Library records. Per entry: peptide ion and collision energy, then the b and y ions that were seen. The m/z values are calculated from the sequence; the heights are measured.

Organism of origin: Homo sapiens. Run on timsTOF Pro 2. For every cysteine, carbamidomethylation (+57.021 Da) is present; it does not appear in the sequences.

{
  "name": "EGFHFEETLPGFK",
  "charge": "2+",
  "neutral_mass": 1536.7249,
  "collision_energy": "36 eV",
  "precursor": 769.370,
  "peaks": {"351.203": [0.324, "y3"], "448.255": [0.602, "y4"], "471.199": [1.000, "b4"], "561.340": [0.241, "y5"], "618.267": [0.750, "b5"], "662.387": [0.528, "y6"], "747.310": [0.583, "b6"], "791.430": [0.583, "y7"], "876.352": [0.213, "b7"], "920.472": [0.102, "y8"], "977.400": [0.250, "b8"], "1067.541": [0.380, "y9"], "1090.484": [0.611, "b9"], "1244.558": [0.324, "b11"], "1391.627": [0.093, "b12"]}
}

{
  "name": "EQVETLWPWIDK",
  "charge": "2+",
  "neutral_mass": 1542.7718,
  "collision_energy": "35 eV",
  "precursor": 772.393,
  "peaks": {"258.108": [0.578, "b2"], "262.140": [0.531, "y2"], "357.177": [0.297, "b3"], "375.224": [0.641, "y3"], "486.219": [0.539, "b4"], "561.303": [0.414, "y4"], "587.267": [0.633, "b5"], "658.356": [1.000, "y5"], "700.351": [0.344, "b6"], "844.435": [0.727, "y6"], "886.430": [0.508, "b7"], "957.519": [0.414, "y7"], "1058.567": [0.078, "y8"], "1187.609": [0.172, "y9"], "1286.678": [0.281, "y10"], "1397.674": [0.188, "b11"]}
}

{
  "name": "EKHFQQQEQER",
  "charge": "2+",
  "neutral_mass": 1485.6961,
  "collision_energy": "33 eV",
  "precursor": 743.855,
  "peaks": {"561.263": [0.808, "y4"], "670.331": [0.575, "b5"], "689.321": [1.000, "y5"], "817.380": [0.891, "y6"], "945.438": [0.891, "y7"], "1092.507": [0.562, "y8"]}
}

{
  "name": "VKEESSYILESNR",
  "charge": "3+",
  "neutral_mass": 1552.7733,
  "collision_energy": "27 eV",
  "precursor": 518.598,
  "peaks": {"253.122": [0.130, "y4^2"], "309.664": [0.078, "y5^2"], "330.664": [0.117, "b6^2"], "376.194": [0.374, "y3"], "447.738": [0.102, "y7^2"], "505.237": [1.000, "y4"], "573.288": [0.019, "b5"], "618.321": [0.608, "y5"], "660.320": [0.125, "b6"], "727.860": [0.125, "y12^2"], "731.405": [0.197, "y6"], "823.383": [0.357, "b7"], "894.468": [0.151, "y7"], "936.467": [0.136, "b8"], "1049.551": [0.110, "b9"], "1068.532": [0.045, "y9"], "1178.594": [0.110, "b10"]}
}

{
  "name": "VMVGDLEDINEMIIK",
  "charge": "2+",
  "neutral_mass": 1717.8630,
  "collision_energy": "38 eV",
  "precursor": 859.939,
  "peaks": {"231.116": [1.000, "b2"], "260.197": [0.290, "y2"], "330.185": [0.927, "b3"], "373.281": [0.702, "y3"], "502.233": [0.919, "b5"], "504.321": [0.653, "y4"], "615.317": [0.750, "b6"], "633.364": [0.823, "y5"], "744.360": [0.992, "b7"], "747.407": [0.363, "y6"], "859.387": [0.532, "b8"], "860.491": [0.218, "y7"], "972.471": [0.081, "b9"], "975.518": [0.564, "y8"], "1086.514": [0.161, "b10"], "1104.561": [0.589, "y9"], "1215.556": [0.290, "b11"], "1217.645": [0.468, "y10"], "1332.672": [0.177, "y11"], "1346.597": [0.185, "b12"], "1389.693": [0.677, "y12"], "1488.761": [0.653, "y13"]}
}

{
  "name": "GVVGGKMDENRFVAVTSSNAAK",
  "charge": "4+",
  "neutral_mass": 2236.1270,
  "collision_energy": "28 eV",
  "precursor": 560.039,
  "peaks": {"289.187": [0.169, "y3"], "339.674": [0.201, "y7^2"], "370.208": [0.135, "b5"], "403.230": [0.209, "y4"], "490.262": [0.307, "y5"], "498.303": [0.166, "b6"], "572.282": [0.341, "b11^2"], "577.294": [1.000, "y6"], "645.817": [0.203, "b12^2"], "678.342": [0.819, "y7"], "682.868": [0.218, "y13^2"], "695.351": [0.226, "b13^2"], "730.869": [0.607, "b14^2"], "747.389": [0.037, "y14^2"], "777.410": [0.086, "y8"], "780.404": [0.275, "b15^2"], "804.902": [0.169, "y15^2"], "830.927": [0.086, "b16^2"], "848.447": [0.126, "y9"], "870.423": [0.453, "y16^2"], "874.443": [0.135, "b17^2"], "962.981": [0.163, "y18^2"], "974.981": [0.123, "b19^2"], "987.456": [0.032, "b10"], "1094.584": [0.069, "y11"]}
}

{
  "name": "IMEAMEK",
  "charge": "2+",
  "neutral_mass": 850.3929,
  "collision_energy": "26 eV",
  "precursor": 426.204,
  "peaks": {"245.132": [0.064, "b2"], "276.155": [0.085, "y2"], "374.174": [0.047, "b3"], "407.196": [0.296, "y3"], "445.212": [0.074, "b4"], "478.233": [0.211, "y4"], "607.276": [1.000, "y5"], "705.295": [0.046, "b6"], "738.316": [0.691, "y6"]}
}

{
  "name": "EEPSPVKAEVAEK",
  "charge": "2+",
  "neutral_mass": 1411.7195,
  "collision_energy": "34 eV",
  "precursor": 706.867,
  "peaks": {"347.193": [0.316, "y3"], "646.341": [0.263, "y6"], "774.436": [0.526, "y7"], "873.504": [1.000, "y8"], "970.557": [0.619, "y9"], "1154.642": [0.645, "y11"]}
}